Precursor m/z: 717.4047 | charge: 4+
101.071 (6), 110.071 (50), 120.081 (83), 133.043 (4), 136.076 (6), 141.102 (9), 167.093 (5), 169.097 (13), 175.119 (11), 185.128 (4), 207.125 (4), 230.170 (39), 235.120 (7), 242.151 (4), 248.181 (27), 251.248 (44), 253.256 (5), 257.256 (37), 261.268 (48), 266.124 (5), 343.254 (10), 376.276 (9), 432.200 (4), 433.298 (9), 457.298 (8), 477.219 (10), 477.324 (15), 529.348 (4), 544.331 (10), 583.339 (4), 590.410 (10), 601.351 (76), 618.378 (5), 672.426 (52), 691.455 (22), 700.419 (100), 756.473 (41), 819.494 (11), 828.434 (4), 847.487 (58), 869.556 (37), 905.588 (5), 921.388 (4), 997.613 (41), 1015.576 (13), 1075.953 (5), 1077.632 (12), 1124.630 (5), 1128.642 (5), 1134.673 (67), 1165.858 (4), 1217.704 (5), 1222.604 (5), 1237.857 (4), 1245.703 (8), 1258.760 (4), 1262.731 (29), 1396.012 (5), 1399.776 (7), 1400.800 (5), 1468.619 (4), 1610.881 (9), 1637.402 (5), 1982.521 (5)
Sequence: (+229.16)-INSGVFPALQGGPHQHQIGAVAVALR, 99%
Modified residues: a TMT 6/10/11-plex tag on the N-terminus
Chemical formula: C126[13C]4H209N38[15N]O34
Monoisotopic mass: 2865.5929 Da
Cleavages seen: 15 of 25
Neutral mass: 2865.590 Da
Residues the ladder does not order: P7-A8, L9-Q10, G11-H14, G19-V21, A22-L25
Ion assignments: y_1 at 175.119, y_5 at 529.348, y_8 at 756.473, y_9 at 869.556, y_10 at 997.613, y_11 at 1134.673, y_12 at 1262.731, y_16 at 1610.881, b_1 at 343.254, b_2 at 457.298, b_3 at 544.331, b_4 at 601.351, b_5 at 700.419, b_6 at 847.487, b_8 at 1015.576, y_12-NH3 at 1245.703, b_4-H2O at 583.339, a_5 at 672.426, a_6 at 819.494, int(PA-CO) at 141.102, int(PA) at 169.097, int(AL) at 185.128, int(PH-CO) at 207.125, int(PH) at 235.120, int(LQ) at 242.151, int(HQ) at 266.124, immonium Q at 101.071, immonium H at 110.071, immonium F at 120.081, intact tag at 230.170

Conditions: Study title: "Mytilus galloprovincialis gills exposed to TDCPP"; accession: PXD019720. The sample was sourced from Mytilus galloprovincialis. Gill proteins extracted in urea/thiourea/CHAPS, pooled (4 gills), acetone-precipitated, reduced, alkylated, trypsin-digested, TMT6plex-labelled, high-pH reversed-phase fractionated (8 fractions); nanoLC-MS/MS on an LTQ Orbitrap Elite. Experimental condition: run type: fraction series; material: gills; mixed conditions: control, solvent control (acetone) and TDCPP 10 µg/L at 7 and 28 days; extract: high pH reversed-phase peptide fraction; fraction: fraction 8. Protease: trypsin. Measurements were performed with LTQ Orbitrap Elite as the instrument.